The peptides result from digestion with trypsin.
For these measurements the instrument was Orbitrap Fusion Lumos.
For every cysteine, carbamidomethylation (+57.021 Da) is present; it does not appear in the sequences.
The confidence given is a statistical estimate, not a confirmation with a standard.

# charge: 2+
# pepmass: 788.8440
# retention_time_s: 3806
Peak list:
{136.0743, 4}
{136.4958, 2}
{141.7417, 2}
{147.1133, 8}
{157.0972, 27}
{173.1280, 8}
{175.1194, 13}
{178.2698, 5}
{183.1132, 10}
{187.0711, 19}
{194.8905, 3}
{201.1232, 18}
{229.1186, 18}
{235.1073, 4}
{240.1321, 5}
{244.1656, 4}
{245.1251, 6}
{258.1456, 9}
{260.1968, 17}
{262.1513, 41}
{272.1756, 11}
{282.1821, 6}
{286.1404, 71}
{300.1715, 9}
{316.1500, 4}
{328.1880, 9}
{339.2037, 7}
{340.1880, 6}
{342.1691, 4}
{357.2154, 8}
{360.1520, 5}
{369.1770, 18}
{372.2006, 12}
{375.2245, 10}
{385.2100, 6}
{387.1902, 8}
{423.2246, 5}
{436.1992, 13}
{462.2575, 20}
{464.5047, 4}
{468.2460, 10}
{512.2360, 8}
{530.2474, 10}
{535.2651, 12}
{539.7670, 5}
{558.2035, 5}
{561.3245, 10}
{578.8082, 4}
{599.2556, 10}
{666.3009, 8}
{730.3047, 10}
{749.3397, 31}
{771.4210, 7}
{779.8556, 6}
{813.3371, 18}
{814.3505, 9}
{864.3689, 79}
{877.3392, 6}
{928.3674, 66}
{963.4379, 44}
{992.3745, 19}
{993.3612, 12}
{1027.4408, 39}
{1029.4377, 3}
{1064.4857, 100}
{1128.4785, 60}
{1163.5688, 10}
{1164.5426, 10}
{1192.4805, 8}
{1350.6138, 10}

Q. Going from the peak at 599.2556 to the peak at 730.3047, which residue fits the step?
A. The gap equals 131.0491 and corresponds to methionine (M), which has a residue mass of 131.0405.

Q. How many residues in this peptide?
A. A total of 14 residues.

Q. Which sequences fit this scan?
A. VGEVTVDM[Oxidation]MYGGM[Oxidation]R
P(correct): 95%

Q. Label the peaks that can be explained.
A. y1 +R 175.1194 | y4 +GGM[Oxidation] 436.1992 | y5 +Y 599.2556 | y6 +M 730.3047 | y7 +M[Oxidation] 877.3392 | y8 +D 992.3745 | y10 +TV 1192.4805 | b2 +VG 157.0972 | b3 +E 286.1404 | b4 +V 385.2100 | y4-CH4SO 372.2006 | y5-CH4SO 535.2651 | y6-CH4SO 666.3009 | y7-CH4SO 813.3371 | y8-CH4SO 928.3674 | y9-CH4SO 1027.4408 | y10-CH4SO 1128.4785 | b5-H2O 468.2460 | a3 258.1456 | a4 357.2154 | imm. Y 136.0743

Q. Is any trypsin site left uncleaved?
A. No missed cleavages.

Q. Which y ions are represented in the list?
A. y1, y4, y5, y6, y7, y8 and y10.

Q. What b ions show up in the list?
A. b2, b3 and b4.